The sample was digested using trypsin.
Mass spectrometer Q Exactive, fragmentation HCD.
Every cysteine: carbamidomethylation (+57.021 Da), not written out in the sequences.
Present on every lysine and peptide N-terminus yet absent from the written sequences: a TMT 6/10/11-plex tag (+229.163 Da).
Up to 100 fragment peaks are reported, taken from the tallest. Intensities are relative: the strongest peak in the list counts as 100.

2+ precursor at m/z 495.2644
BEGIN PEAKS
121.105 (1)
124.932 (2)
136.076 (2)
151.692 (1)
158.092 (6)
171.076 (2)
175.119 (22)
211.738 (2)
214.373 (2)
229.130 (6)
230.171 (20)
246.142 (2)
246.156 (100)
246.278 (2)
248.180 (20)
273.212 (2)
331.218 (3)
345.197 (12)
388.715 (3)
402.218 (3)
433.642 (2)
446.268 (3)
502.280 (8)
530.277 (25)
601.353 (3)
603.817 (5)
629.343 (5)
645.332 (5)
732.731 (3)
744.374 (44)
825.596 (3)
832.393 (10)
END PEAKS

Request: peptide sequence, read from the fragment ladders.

Precursor m/z 495.2644 at 2+ works out to 988.514 Da neutral mass.

y series (read from the C-terminus; start 19.018, water plus a proton):
y1 175.119: +156.101 = R
y2 246.156: +71.037 = A
y? 645.332: +399.176 = an unresolved gap
MH+ minus the last y ion: 344.19 = D with the terminal +229.16

Beginning at a proton (1.007), read the b ions from the N-terminus:
b1 345.197: +344.190 = D with the terminal +229.16
b2 402.218: +57.021 = G
b3 530.277: +128.059 = Q
b4 629.343: +99.066 = V
b5 744.374: +115.031 = D
Remaining mass between the last b ion and MH+ - H2O: 227.14 = maybe A + R, or L/I + N, or Q + V; order not shown

The peptide in the match is DGQVDAR, at 988.514 Da by calculation.

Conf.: 99%
Fragment assignments: 246.16 y2+, 744.37 b5+, 530.28 b3+, 175.12 y1+, 230.17 cleaved tag, 345.20 b1+, 502.28 a3+, 158.09 y1-NH3+, 229.13 y2-NH3+, 629.34 b4+, 645.33 y6+, 601.35 a4+, 402.22 b2+